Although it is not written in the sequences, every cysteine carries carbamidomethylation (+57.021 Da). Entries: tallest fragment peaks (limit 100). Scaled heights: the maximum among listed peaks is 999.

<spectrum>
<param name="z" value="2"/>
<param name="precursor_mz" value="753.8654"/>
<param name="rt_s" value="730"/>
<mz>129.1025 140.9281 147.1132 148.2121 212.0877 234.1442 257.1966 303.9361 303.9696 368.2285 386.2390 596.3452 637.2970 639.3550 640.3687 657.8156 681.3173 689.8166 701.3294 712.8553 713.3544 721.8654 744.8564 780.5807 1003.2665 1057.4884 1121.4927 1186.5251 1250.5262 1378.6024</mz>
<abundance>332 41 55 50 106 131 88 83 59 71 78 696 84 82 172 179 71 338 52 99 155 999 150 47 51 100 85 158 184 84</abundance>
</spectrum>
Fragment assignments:
- y1-18, 129.1025
- y1, 147.1132
- y2, 234.1442
- b2, 257.1966
- b3-18, 368.2285
- b3, 386.2390
- b10(2+), 637.2970
- y11-64(2+), 657.8156
- y11(2+), 689.8166
- p-64(2+), 721.8654
- p-18(2+), 744.8564
- y9-64, 1057.4884
- y9, 1121.4927
- y10-64, 1186.5251
- y10, 1250.5262
- y11, 1378.6024
Peptide: KKEFEM[+15.9949]SNLQSK with a sodium ion in place of a proton (+21.982 Da) (unlocalised)
Reliability: possible

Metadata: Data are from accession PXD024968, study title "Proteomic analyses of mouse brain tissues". Derived from Mus musculus. Digested with trypsin. MS instrument: Q Exactive HF | fragmentation: HCD.